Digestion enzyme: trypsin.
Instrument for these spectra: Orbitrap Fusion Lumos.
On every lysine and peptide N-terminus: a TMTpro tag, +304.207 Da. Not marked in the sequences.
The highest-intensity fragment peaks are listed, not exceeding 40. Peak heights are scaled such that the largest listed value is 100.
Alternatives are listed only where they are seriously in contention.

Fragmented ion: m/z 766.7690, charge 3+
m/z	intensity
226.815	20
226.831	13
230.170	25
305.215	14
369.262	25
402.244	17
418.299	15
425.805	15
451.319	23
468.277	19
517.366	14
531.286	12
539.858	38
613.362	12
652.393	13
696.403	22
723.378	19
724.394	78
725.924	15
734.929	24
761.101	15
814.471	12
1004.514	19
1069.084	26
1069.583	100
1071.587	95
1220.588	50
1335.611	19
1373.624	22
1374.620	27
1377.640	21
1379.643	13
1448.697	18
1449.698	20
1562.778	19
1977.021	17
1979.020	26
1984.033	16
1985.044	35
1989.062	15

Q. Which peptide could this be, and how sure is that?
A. KILDSESSWIELNR, very high, 99%

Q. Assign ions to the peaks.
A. 402.244 is y3 +LNR, 531.286 is y4 +E, 1004.514 is y8, 1220.588 is y10 +SE, 1335.611 is y11 +D, 1448.697 is y12 +L, 369.262 is b1(2+) +K, 425.805 is b2(2+) +I, 539.858 is b4(2+) +LD, 734.929 is b8(2+), 725.924 is b8-H2O(2+), 761.101 is p-NH3(3+), 305.215 is intact tag, 1449.698 is y12 13C

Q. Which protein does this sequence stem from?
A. Uncharacterized protein (Bd1797, Q6MM47), residues 390 to 403.

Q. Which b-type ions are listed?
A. b1, b2, b4 and b8.

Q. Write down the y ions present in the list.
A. y3, y4, y8, y10, y11 and y12.